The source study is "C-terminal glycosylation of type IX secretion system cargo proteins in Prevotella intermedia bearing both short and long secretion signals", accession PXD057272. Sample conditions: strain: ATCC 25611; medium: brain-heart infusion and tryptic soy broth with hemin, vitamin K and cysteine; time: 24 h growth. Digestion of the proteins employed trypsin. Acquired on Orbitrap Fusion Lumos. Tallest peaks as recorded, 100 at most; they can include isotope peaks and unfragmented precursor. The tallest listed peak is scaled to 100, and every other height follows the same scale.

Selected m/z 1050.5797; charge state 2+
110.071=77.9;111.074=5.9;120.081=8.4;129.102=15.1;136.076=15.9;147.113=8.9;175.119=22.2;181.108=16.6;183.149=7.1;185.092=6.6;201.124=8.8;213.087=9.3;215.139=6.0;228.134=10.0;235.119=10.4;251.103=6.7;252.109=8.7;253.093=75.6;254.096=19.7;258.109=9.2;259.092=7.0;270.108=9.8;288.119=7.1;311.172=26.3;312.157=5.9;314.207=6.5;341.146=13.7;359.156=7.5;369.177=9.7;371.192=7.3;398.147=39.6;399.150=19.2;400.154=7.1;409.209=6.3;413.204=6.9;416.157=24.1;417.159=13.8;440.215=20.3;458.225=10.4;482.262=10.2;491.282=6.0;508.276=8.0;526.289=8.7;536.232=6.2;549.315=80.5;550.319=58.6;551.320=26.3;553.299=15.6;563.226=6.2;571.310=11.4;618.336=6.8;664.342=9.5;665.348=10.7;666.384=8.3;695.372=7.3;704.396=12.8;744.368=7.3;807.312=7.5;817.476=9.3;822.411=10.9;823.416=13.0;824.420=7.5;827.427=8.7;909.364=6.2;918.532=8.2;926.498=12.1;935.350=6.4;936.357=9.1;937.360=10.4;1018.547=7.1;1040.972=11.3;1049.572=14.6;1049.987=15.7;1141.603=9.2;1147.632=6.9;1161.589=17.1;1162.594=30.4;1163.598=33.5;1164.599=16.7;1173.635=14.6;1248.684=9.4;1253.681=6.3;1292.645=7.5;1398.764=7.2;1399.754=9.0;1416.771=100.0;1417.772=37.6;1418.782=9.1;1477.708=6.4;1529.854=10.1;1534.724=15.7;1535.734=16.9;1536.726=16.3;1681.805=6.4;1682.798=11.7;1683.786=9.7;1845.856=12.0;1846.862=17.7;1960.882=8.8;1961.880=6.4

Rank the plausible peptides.
AGETVLLPATTQTLNVSGTVK (99%)

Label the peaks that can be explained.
[(147.113, "y1"), (491.282, "y5"), (704.396, "y7"), (817.476, "y8"), (918.532, "y9"), (1147.632, "y11"), (1248.684, "y12"), (1416.771, "y14"), (1529.854, "y15"), (258.109, "b3"), (359.156, "b4"), (458.225, "b5"), (571.310, "b6"), (129.102, "y1-H2O"), (1398.764, "y14-H2O"), (1399.754, "y14-NH3"), (341.146, "b4-H2O"), (440.215, "b5-H2O"), (553.299, "b6-H2O"), (666.384, "b7-H2O"), (270.108, "internal GET-H2O"), (288.119, "internal GET"), (314.207, "internal TVL"), (371.192, "internal PATT"), (1417.772, "y14 isotope"), (1418.782, "y14 2nd isotope")]